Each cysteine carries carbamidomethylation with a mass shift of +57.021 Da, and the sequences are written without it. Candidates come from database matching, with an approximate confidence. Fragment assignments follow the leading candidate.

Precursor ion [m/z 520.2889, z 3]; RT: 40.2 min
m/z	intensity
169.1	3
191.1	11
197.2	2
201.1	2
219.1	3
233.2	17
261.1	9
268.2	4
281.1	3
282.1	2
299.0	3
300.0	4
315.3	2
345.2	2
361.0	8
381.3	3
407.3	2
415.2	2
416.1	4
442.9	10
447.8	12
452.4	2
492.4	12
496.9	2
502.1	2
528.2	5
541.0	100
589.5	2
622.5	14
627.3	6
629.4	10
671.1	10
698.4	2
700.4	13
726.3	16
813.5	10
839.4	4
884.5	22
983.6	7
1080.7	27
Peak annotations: 191.1 (a2), 219.1 (b2), 345.2 (y3), 361.0 (y10^3), 407.3 (y7^2), 442.9 (y8^2), 447.8 (y12^3), 492.4 (y4 or y9^2), 496.9 (y13^3), 541.0 (y10^2), 622.5 (y11^2), 629.4 (y5), 671.1 (y12^2), 700.4 (y6), 813.5 (y7), 884.5 (y8), 983.6 (y9), 1080.7 (y10)
Match: AFPYPVALAHFLGR, probability 99%
Formula: C77H111N19O16; Calculated monoisotopic mass: 1557.8456 Da; Intensity explained: 74%; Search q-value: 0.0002; Measured neutral mass: 1557.845 Da

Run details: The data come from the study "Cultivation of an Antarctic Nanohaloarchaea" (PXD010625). The sample: run type: fraction series; organism: Candidatus Nanohaloarchaeum antarcticus with Halorubrum lacusprofundi (enrichment co-culture); material: cells (whole cell protein extract); extract: SDS-PAGE gel slice, in-gel trypsin digest; fraction: gel slice below 52 kDa. enzyme=trypsin. Mass spectrometer used: Orbitrap Fusion Lumos. Low-resolution MS/MS; allow 0.5 m/z on fragment masses.